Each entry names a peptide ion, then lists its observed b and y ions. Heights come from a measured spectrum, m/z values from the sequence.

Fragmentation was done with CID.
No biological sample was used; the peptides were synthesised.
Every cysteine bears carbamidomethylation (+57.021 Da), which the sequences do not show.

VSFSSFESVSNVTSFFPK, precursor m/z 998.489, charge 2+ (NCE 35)
pk 391.23 250 "y3"
pk 421.21 10 "b4"
pk 513.77 10 "y9^2"
pk 538.30 100 "y4"
pk 625.33 280 "y5"
pk 655.31 20 "b6"
pk 726.38 390 "y6"
pk 784.35 70 "b7"
pk 825.45 120 "y7"
pk 831.90 10 "y15^2"
pk 871.38 40 "b8"
pk 905.44 80 "y16^2"
pk 939.49 290 "y8"
pk 970.45 100 "b9"
pk 1026.53 1000 "y9"
pk 1057.48 30 "b10"
pk 1125.59 210 "y10"
pk 1171.53 30 "b11"
pk 1212.63 420 "y11"
pk 1270.59 180 "b12"
pk 1341.67 250 "y12"
pk 1371.64 90 "b13"
pk 1458.67 20 "b14"
pk 1488.74 110 "y13"
pk 1575.77 60 "y14"
pk 1605.74 150 "b15"
pk 1662.80 30 "y15"
pk 1752.81 190 "b16"

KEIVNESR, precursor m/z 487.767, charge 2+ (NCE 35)
pk 175.12 91 "y1"
pk 258.14 73 "b2"
pk 262.15 582 "y2"
pk 302.66 36 "y5^2"
pk 357.20 18 "b6^2"
pk 359.20 36 "y6^2"
pk 371.23 73 "b3"
pk 391.19 36 "y3"
pk 423.72 55 "y7^2"
pk 470.30 291 "b4"
pk 505.24 309 "y4"
pk 584.34 18 "b5"
pk 604.30 455 "y5"
pk 713.38 418 "b6"
pk 717.39 1000 "y6"
pk 800.41 127 "b7"
pk 846.43 1000 "y7"

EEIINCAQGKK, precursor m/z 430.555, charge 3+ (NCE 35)
pk 266.17 10 "y5^2"
pk 346.18 70 "y6^2"
pk 403.20 1000 "y7^2"
pk 459.74 610 "y8^2"
pk 460.29 230 "y4"
pk 516.29 520 "y9^2"

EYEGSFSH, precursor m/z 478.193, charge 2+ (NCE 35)
pk 156.08 320 "y1"
pk 239.11 30 "y4^2"
pk 243.11 370 "y2"
pk 267.62 20 "y5^2"
pk 293.11 70 "b2"
pk 332.14 280 "y6^2"
pk 390.18 790 "y3"
pk 422.16 130 "b3"
pk 534.23 1000 "y5"
pk 566.21 30 "b5"
pk 663.27 230 "y6"
pk 713.28 30 "b6"
pk 800.31 220 "b7"
pk 826.34 10 "y7"

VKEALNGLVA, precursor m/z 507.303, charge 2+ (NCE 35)
pk 189.12 150 "y2"
pk 228.17 60 "b2"
pk 357.21 20 "b3"
pk 359.23 40 "y4"
pk 413.25 190 "b8^2"
pk 428.25 70 "b4"
pk 462.78 1000 "b9^2"
pk 473.27 90 "y5"
pk 541.33 210 "b5"
pk 586.36 60 "y6"
pk 655.38 100 "b6"
pk 712.40 30 "b7"
pk 786.44 80 "y8"
pk 825.48 580 "b8"
pk 924.55 70 "b9"

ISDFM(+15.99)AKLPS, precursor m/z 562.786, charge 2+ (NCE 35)
pk 201.12 20 "b2"
pk 203.10 320 "y2"
pk 316.15 90 "b3"
pk 405.21 20 "y7^2"
pk 444.28 60 "y4"
pk 461.74 40 "b8^2"
pk 463.22 70 "b4"
pk 506.24 50 "y9^2"
pk 510.27 150 "b9^2"
pk 515.32 90 "y5"
pk 610.25 40 "b5"
pk 662.35 70 "y6"
pk 681.29 60 "b6"
pk 809.39 180 "b7"
pk 922.47 1000 "b8"
pk 924.45 110 "y8"
pk 1011.48 30 "y9"

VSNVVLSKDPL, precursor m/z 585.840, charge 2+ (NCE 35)
pk 187.11 10 "b2"
pk 229.15 480 "y2"
pk 301.15 110 "b3"
pk 344.18 140 "y3"
pk 400.22 290 "b4"
pk 414.25 10 "b8^2"
pk 471.77 110 "b9^2"
pk 472.28 300 "y4"
pk 492.79 40 "y9^2"
pk 499.29 250 "b5"
pk 520.29 940 "b10^2"
pk 536.31 100 "y10^2"
pk 559.31 430 "y5"
pk 612.37 160 "b6"
pk 672.39 560 "y6"
pk 699.40 80 "b7"
pk 771.46 640 "y7"
pk 827.50 120 "b8"
pk 870.53 50 "y8"
pk 942.53 1000 "b9"
pk 984.57 50 "y9"
pk 1039.58 20 "b10"
pk 1071.60 20 "y10"

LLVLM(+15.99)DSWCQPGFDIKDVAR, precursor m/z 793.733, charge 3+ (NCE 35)
pk 227.18 37 "b2"
pk 326.24 146 "b3"
pk 345.22 61 "y3"
pk 408.73 61 "y7^2"
pk 439.33 73 "b4"
pk 460.25 73 "y4"
pk 482.27 37 "y8^2"
pk 510.78 37 "y9^2"
pk 559.30 634 "y10^2"
pk 586.36 98 "b5"
pk 588.35 73 "y5"
pk 623.33 110 "y11^2"
pk 701.39 171 "b6"
pk 703.35 317 "y12^2"
pk 788.42 24 "b7"
pk 816.46 85 "y7"
pk 897.42 683 "y15^2"
pk 960.47 195 "b16^2"
pk 963.53 73 "y8"
pk 970.94 951 "y16^2"
pk 974.50 98 "b8"
pk 1017.99 24 "b17^2"
pk 1020.55 122 "y9"
pk 1027.48 963 "y17^2"
pk 1067.52 110 "b18^2"
pk 1077.01 1000 "y18^2"
pk 1103.04 37 "b19^2"
pk 1117.60 159 "y10"
pk 1133.55 61 "y19^2"
pk 1134.53 110 "b9"
pk 1245.66 49 "y11"
pk 1262.59 122 "b10"
pk 1359.64 12 "b11"

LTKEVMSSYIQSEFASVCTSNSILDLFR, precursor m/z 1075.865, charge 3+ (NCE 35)
pk 322.19 95 "y2"
pk 388.74 24 "y6^2"
pk 435.27 179 "y3"
pk 472.28 36 "b4"
pk 489.27 24 "y8^2"
pk 520.26 12 "b9^2"
pk 532.79 36 "y9^2"
pk 550.30 333 "y4"
pk 571.34 71 "b5"
pk 576.80 24 "b10^2"
pk 583.31 12 "y10^2"
pk 640.83 36 "b11^2"
pk 663.38 428 "y5"
pk 684.35 36 "b12^2"
pk 702.39 131 "b6"
pk 712.86 48 "y12^2"
pk 748.87 36 "b13^2"
pk 756.38 36 "y13^2"
pk 776.47 179 "y6"
pk 789.42 95 "b7"
pk 791.90 119 "y14^2"
pk 822.40 83 "b14^2"
pk 857.92 119 "b15^2"
pk 863.50 298 "y7"
pk 865.43 131 "y15^2"
pk 876.45 190 "b8"
pk 901.44 95 "b16^2"
pk 929.95 107 "y16^2"
pk 950.97 95 "b17^2"
pk 973.47 107 "y17^2"
pk 977.54 345 "y8"
pk 1030.99 119 "b18^2"
pk 1037.50 274 "y18^2"
pk 1039.51 333 "b9"
pk 1064.57 560 "y9"
pk 1081.51 24 "b19^2"
pk 1094.04 71 "y19^2"
pk 1152.60 250 "b10"
pk 1165.62 440 "y10"
pk 1175.57 48 "y20^2"
pk 1182.05 71 "b21^2"
pk 1225.56 179 "b22^2"
pk 1262.60 83 "y22^2"
pk 1280.66 167 "b11"
pk 1282.11 190 "b23^2"
pk 1325.65 1000 "y11"
pk 1328.13 274 "y23^2"
pk 1338.65 83 "b24^2"
pk 1367.69 95 "b12"
pk 1377.66 48 "y24^2"
pk 1396.16 322 "b25^2"
pk 1424.72 179 "y12"
pk 1442.18 24 "y25^2"
pk 1452.70 167 "b26^2"
pk 1496.73 107 "b13"
pk 1506.23 24 "y26^2"
pk 1511.75 250 "y13"
pk 1556.75 24 "y27^2"
pk 1582.79 95 "y14"
pk 1643.80 36 "b14"
pk 1714.84 60 "b15"
pk 1729.86 60 "y15"
pk 1801.87 24 "b16"
pk 1900.94 60 "b17"

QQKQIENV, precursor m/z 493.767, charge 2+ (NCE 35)
pk 232.13 1000 "y2"
pk 257.12 133 "b2"
pk 361.17 700 "y3"
pk 365.71 33 "y6^2"
pk 378.21 133 "b6^2"
pk 385.22 67 "b3"
pk 429.74 67 "y7^2"
pk 435.23 733 "b7^2"
pk 474.26 333 "y4"
pk 513.28 33 "b4"
pk 602.31 133 "y5"
pk 626.36 200 "b5"
pk 730.41 500 "y6"
pk 755.40 367 "b6"
pk 869.45 100 "b7"

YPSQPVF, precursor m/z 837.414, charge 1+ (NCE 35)
pk 261.12 50 "b2"
pk 265.15 20 "y2"
pk 348.16 40 "b3"
pk 362.21 250 "y3"
pk 476.21 740 "b4"
pk 490.27 70 "y4"
pk 573.27 50 "b5"
pk 672.34 1000 "b6"
pk 674.35 140 "y6"

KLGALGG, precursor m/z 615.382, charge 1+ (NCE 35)
pk 242.19 210 "b2"
pk 246.14 80 "y3"
pk 299.21 140 "b3"
pk 317.18 10 "y4"
pk 370.24 250 "b4"
pk 374.20 70 "y5"
pk 483.33 1000 "b5"
pk 487.29 220 "y6"
pk 540.35 300 "b6"

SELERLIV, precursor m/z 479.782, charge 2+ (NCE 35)
pk 217.08 140 "b2"
pk 231.17 50 "y2"
pk 330.17 40 "b3"
pk 344.25 10 "y3"
pk 364.70 140 "b6^2"
pk 371.74 80 "y6^2"
pk 421.24 1000 "b7^2"
pk 436.27 50 "y7^2"
pk 459.21 30 "b4"
pk 500.36 40 "y4"
pk 615.31 50 "b5"
pk 629.40 90 "y5"
pk 728.39 220 "b6"
pk 742.48 190 "y6"
pk 841.48 390 "b7"

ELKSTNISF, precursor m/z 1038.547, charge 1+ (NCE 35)
pk 371.23 30 "b3"
pk 458.26 150 "b4"
pk 559.31 110 "b5"
pk 581.29 70 "y5"
pk 668.33 50 "y6"
pk 673.35 190 "b6"
pk 786.44 1000 "b7"
pk 796.42 470 "y7"
pk 873.47 590 "b8"
pk 909.50 250 "y8"